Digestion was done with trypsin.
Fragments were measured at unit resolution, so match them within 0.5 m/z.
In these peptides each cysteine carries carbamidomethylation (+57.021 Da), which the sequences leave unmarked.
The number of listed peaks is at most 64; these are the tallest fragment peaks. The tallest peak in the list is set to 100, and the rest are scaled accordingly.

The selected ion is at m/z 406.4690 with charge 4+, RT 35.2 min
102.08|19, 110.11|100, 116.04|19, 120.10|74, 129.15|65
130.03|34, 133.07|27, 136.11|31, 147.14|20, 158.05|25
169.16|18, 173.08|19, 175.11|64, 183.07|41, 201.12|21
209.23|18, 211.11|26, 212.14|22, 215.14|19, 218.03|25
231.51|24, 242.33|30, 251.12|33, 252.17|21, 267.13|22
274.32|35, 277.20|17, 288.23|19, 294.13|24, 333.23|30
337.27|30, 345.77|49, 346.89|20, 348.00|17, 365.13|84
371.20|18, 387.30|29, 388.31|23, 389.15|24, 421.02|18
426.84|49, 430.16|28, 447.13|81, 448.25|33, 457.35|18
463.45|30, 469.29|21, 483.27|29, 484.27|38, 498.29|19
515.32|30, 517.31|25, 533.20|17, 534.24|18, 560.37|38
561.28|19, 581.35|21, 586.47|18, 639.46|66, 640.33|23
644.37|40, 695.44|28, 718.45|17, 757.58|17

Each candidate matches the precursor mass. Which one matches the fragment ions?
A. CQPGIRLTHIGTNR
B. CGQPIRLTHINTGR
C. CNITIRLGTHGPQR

B - CGQPIRLTHINTGR.

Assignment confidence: 0.99
Fragment annotation: immonium H (110.11), y4 (447.13), y11++ (639.46), y1 (175.11), y11+++ (426.84), y5 (560.37), y4 iso1 (448.25), y3 (333.23), y4-NH3 (430.16), a1 (133.07), b2 (218.03), y9++ (534.24)